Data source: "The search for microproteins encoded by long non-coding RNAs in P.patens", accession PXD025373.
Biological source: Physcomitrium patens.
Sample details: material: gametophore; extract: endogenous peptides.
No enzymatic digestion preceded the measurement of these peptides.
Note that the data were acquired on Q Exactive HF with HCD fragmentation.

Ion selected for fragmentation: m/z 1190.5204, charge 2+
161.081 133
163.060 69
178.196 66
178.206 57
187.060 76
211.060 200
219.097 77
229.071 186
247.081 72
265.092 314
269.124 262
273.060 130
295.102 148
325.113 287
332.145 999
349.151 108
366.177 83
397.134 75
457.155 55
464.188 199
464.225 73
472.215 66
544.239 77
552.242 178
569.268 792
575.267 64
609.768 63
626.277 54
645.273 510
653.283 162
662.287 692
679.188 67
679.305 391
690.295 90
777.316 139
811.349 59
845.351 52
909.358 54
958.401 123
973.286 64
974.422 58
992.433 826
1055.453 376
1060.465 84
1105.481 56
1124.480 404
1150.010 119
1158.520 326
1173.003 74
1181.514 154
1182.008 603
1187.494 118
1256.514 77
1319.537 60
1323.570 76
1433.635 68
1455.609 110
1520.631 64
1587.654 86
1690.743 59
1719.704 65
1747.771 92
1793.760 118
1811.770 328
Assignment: TTKEDDAVSRGSGEM(ox)SGSPPNQN [90%]
Modifications: oxidation on M15; Formula: C92H150N30O42S; Theoretical neutral mass: 2379.0245 Da; Mass error: +0.8 ppm; Matched intensity: 26%; Protein match: Rubredoxin-like domain-containing protein (LOC112279162, A9RGA3); Measured neutral mass: 2379.026 Da
Peak identities:
* 472.215 = y4
* 552.242 = y5-NH3
* 569.268 = y5
* 575.267 = b5
* 690.295 = b6
* 1060.465 = b21 2+
* 1158.520 = precursor-CH4SO 2+
* 1181.514 = precursor-H2O 2+
* 1182.008 = precursor-NH3 2+
* 1520.631 = y15
* 1690.743 = y17
* 1747.771 = b18-CH4SO
* 1793.760 = b18-H2O
* 1811.770 = b18